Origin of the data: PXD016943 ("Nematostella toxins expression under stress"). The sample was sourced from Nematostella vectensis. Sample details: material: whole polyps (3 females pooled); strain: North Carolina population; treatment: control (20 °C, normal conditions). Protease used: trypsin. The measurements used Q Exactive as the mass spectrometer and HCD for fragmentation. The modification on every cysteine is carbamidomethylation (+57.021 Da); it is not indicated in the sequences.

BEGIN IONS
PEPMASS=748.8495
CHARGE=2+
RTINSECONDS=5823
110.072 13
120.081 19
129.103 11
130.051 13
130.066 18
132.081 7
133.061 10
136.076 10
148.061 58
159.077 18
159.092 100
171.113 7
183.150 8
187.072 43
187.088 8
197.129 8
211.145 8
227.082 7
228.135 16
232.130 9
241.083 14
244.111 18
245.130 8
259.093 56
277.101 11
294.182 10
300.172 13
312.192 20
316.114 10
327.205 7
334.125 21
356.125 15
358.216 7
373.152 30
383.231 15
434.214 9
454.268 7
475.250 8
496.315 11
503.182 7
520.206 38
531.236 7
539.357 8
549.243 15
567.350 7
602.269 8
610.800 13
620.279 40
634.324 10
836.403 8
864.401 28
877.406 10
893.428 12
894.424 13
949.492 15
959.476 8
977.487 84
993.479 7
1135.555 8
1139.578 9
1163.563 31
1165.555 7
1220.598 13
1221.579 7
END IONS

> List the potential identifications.
(-17.03)-QKGHDAPFIWGEE
Chance of being right: 99%
Competing matches: none

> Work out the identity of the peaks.
immonium H = 110.072; immonium F = 120.081; y1-H2O = 130.051; y1 = 148.061; internal DA-CO = 159.077; immonium W = 159.092; internal DA = 187.072; internal PF = 245.130; y2-H2O = 259.093; y2 = 277.101; internal IW = 300.172; y3-H2O = 316.114; y3 = 334.125; internal PFI = 358.216; internal WGE = 373.152; b4 = 434.214; y4 = 520.206; b5-H2O = 531.236; b5 = 549.243; b6-H2O = 602.269; b11++ = 610.800; b6 = 620.279; a8 = 836.403; b8 = 864.401; y7 = 877.406; a9 = 949.492; b9-H2O = 959.476; b9 = 977.487; b10 = 1163.563; b11 = 1220.598